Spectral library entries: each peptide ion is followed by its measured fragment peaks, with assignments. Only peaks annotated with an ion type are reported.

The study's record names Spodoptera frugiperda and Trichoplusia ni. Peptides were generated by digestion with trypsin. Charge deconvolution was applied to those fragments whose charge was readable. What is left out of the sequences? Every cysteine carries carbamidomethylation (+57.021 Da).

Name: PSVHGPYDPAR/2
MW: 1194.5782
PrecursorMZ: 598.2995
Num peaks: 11
175.119 16 y1
185.092 6 b2
195.087 6 HG internal
237.134 4 VH internal
343.210 100 y3
393.224 6 a4
421.221 16 b4
718.346 20 y6
775.373 86 y7
853.385 23 b8
912.435 67 y8
Match confidence: strong, 90%

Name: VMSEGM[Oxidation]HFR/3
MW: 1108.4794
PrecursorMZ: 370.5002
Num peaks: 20
110.072 17 imm. H
120.081 7 imm. F
175.119 33 y1
203.121 49 a2
230.127 16 y3 2+
231.116 4 b2
274.103 10 SEG internal
322.188 26 y2
442.221 4 y3-NH3
459.247 30 y3
542.284 13 y4-CH4SO
599.305 100 y5-CH4SO
606.282 5 y4
663.303 42 y5
728.348 26 y6-CH4SO
774.335 13 y6-H2O
792.347 10 y6
815.379 53 y7-CH4SO
861.367 3 y7-H2O
879.378 26 y7
Match confidence: very strong, 99%

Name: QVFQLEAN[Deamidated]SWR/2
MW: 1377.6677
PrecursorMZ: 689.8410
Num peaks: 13
120.081 21 imm. F
175.120 9 y1
200.139 43 a2
228.134 27 b2
276.134 14 FQ internal
448.231 42 y3
563.258 9 y4
634.297 25 y5
763.337 54 y6
876.417 49 y7
987.458 8 y8-NH3
1004.480 8 y8
1151.551 100 y9
Match confidence: very strong, 99%